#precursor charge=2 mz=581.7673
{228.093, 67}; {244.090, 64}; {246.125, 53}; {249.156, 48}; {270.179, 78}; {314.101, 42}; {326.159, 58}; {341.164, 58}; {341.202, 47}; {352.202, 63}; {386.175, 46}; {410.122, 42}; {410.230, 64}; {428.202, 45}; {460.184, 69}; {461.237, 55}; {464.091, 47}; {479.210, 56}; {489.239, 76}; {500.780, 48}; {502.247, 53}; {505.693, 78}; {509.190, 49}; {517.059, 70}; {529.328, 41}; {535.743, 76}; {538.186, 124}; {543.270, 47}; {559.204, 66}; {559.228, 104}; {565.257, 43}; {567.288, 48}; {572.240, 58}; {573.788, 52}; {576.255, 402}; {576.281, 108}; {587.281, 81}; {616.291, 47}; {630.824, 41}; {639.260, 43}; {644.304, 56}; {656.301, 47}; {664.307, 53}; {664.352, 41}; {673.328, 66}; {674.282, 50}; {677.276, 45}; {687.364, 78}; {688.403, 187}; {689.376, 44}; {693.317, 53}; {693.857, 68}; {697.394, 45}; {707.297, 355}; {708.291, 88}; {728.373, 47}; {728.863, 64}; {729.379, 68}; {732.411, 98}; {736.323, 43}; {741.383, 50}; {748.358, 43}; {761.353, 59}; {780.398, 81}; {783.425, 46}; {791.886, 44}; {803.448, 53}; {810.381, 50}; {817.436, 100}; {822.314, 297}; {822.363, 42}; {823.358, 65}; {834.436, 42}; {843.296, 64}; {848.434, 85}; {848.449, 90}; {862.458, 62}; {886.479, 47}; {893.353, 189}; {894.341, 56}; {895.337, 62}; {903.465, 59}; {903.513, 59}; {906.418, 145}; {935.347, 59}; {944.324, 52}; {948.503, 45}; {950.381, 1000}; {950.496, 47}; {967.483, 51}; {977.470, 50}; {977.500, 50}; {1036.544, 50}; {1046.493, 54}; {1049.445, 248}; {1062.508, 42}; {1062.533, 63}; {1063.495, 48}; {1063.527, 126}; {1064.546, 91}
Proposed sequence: LVGADMPC[+57.0215]SGR
Match probability: 99%
Monoisotopic mass: 1161.5271 Da
Error: -6.0 ppm
Explained intensity: 35%
Observed mass: 1161.520 Da
Order not fixed by the main ion series: C8-R11
Assigned peaks: int. GAD (244.090), b3 (270.179), y4 (479.210), y5-NH3 (559.228), y5 (576.255), b6 (587.281), y6 (707.297), y7 (822.314), y8 (893.353), y9 (950.381), y10 (1049.445)

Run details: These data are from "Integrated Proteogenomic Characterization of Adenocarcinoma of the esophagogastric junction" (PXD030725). organism=Homo sapiens. Sample details: material: esophagogastric junction tissue. The peptides come from proteins digested with trypsin. Data were collected on autoflex.